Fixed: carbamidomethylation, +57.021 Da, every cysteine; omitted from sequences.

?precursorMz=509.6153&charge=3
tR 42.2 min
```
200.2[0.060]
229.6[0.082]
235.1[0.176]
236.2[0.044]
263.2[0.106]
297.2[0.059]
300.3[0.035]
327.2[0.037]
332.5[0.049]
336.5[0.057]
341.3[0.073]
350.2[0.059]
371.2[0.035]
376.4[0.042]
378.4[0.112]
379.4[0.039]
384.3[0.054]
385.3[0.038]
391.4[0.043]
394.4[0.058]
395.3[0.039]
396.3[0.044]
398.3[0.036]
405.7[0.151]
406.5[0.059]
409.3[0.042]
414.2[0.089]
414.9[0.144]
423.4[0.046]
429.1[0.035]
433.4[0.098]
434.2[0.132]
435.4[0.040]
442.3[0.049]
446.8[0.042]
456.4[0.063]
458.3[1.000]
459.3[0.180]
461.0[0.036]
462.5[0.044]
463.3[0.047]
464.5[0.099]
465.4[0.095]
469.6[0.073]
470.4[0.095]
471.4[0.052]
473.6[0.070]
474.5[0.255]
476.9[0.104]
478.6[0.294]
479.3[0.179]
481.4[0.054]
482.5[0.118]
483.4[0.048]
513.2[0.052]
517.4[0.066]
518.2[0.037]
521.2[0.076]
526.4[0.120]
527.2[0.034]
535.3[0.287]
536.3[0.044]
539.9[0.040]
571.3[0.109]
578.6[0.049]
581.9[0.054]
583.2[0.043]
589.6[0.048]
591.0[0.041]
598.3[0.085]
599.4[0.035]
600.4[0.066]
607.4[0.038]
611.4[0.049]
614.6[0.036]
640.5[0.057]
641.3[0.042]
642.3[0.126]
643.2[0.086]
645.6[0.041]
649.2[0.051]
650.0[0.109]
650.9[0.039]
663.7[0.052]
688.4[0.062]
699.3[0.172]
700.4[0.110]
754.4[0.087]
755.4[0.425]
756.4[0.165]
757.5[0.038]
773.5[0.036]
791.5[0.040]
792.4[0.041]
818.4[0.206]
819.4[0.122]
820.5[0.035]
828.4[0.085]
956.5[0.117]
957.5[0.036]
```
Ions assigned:
mz,ion
600.4,y5+
828.4,y7+
414.9,y7++
956.5,y8+
535.3,y9++
458.3,b4+
571.3,b5+
699.3,b6+
464.5,b8++
526.4,y9-H2O++
459.3,b4+ 13C
957.5,y8+ 13C
Putative peptide: VLMNLQNNEAGR[Label:13C(6)]R[Label:13C(6)]
Reliability: 55%
Not ruled out: AQQQDKPPRFRR (15%); anything else (30%)
Precursor neutral mass: 1525.824 Da

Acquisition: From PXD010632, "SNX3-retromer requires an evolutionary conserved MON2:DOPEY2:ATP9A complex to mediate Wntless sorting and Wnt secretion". Taxon: Homo sapiens. Sample details: strain: RPE-1; material: cell lysate; extract: GFP nanotrap immunoprecipitation; silac channels: GFP (light), GFP-SNX3 (medium), GFP-SNX12 (heavy). Proteins were cut into peptides with trypsin. Instrument: LTQ Orbitrap Velos, CID. MS2 resolution: low (0.5 m/z tolerance).